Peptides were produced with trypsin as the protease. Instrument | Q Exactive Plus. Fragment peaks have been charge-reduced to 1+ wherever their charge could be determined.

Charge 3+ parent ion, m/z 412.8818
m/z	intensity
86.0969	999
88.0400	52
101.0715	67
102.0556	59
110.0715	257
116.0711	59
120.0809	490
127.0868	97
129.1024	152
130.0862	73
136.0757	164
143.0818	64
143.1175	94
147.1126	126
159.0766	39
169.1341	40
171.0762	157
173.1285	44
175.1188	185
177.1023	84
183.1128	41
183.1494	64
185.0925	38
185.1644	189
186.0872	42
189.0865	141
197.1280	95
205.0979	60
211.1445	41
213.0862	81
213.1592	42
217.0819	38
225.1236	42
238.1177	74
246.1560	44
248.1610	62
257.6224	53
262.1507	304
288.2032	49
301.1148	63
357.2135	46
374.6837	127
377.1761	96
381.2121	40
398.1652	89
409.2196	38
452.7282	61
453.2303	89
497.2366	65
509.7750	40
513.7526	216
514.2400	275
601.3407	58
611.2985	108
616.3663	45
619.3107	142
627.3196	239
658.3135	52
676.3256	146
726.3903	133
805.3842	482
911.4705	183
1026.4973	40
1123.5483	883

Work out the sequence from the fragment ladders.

The precursor ion (m/z 412.8818, charge 3+) has a neutral mass of 1235.624 Da.

Take water plus a proton (19.018) as the start and read the y series from the C-terminus:
y1 175.1188: +156.1010 = R
y2 262.1507: +87.0319 = S
y3 377.1761: +115.0254 = D
y4 514.2400: +137.0639 = H
y5 627.3196: +113.0796 = L/I
y6 726.3903: +99.0707 = V
y8 911.4705: +185.0802 = a gap, perhaps A + N, or G + Q
y9 1026.4973: +115.0268 = D
y10 1123.5483: +97.0510 = P
From the final y ion to the full peptide (MH+): 113.08 = L/I

From these steps alone: LPD<185.0802>VLHDSR. L is written for L/I.

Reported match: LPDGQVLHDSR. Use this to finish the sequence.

GQ weighs 185.080, for the gap of 185.0802.
Its calculated mass is 1235.626 Da, and the precursor gives 1235.624.

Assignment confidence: 0.99
Peaks accounted for: {"86.0969": "imm(L/I)", "1123.5483": "y10", "262.1507": "y2", "514.2400": "y4", "110.0715": "imm(H)", "627.3196": "y5", "513.7526": "y9^2", "185.1644": "internal VL-28", "175.1188": "y1", "911.4705": "y8", "726.3903": "y6", "377.1761": "y3", "398.1652": "internal PDGQ", "213.0862": "internal PD", "101.0715": "imm(Q)", "497.2366": "internal PDGQV", "183.1494": "a2", "301.1148": "internal DGQ", "257.6224": "y4^2", "88.0400": "imm(D)", "186.0872": "internal GQ", "213.1592": "internal VL", "211.1445": "b2", "1026.4973": "y9", "185.0925": "internal PD-28"}